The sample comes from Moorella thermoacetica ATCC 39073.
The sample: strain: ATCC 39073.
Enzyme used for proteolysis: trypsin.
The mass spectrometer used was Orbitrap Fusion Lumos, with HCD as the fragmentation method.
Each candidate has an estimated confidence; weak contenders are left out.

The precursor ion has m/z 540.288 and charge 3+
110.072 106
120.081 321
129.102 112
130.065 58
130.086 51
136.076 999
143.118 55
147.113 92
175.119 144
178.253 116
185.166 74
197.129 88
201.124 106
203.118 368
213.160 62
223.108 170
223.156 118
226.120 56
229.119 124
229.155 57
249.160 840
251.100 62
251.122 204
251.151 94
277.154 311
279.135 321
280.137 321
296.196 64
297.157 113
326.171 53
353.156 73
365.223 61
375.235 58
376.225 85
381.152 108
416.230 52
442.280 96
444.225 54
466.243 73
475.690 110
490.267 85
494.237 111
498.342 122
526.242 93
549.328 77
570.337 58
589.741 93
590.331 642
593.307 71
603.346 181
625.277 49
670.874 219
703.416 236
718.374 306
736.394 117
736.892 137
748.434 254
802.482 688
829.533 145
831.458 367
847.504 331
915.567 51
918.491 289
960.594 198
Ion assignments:
175.119: y1 +R
498.342: y4 +PLI
748.434: y6 +SY
847.504: y7 +V
960.594: y8 +L
549.328: y9^2 +H
670.874: y12^2 +GGE
736.394: y13^2 +M
251.122: a2
381.152: int. GGEH
110.072: immonium H
120.081: immonium F
136.076: immonium Y
736.892: y13^2 isotope
Shortlist:
1) FMGGEHLVSYPLIR [near certain]
Modified residues: none | Calculated monoisotopic mass: 1617.8337 Da | Bond coverage: 8 of 13 | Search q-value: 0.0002 | Neutral mass: 1617.842 Da